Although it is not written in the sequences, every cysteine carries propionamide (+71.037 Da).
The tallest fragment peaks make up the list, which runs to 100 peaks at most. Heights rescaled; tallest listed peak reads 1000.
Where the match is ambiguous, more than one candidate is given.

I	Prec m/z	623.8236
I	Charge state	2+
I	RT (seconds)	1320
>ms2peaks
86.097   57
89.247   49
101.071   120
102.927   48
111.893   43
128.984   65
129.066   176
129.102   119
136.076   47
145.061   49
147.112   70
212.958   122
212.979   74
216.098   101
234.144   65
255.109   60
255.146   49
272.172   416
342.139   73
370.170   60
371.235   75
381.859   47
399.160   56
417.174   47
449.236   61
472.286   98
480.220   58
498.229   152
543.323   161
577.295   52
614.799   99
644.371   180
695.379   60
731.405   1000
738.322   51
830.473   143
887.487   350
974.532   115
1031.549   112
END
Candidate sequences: {"GASGSGVSTATVPR": 0.99}
Calculated monoisotopic mass: 1245.6313 Da; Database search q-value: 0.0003; Protein match: Sodium/mannose cotransporter SLC5A10 (SLC5A9, A0A3Q1M130); Peptide ends: one end was not made by the enzyme
Annotated peaks: {"101.071": "a_2", "129.066": "b_2", "145.061": "int. SG", "216.098": "b_3", "255.109": "b_4-H2O", "255.146": "y_2-NH3", "272.172": "y_2", "342.139": "b_5-H2O", "371.235": "y_3", "399.160": "b_6-H2O", "417.174": "b_6", "472.286": "y_4", "498.229": "b_7-H2O", "543.323": "y_5", "644.371": "y_6", "731.405": "y_7", "830.473": "y_8", "887.487": "y_9", "974.532": "y_10", "1031.549": "y_11"}

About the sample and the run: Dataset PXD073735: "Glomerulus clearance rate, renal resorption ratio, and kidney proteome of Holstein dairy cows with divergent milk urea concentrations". Biological source: Bos taurus. Sample details: strain: German Holstein; material: kidney cortex and medulla; medium: total mixed ration, 15% crude protein. The protease here was trypsin. The experiment used Q Exactive HF as its mass spectrometer.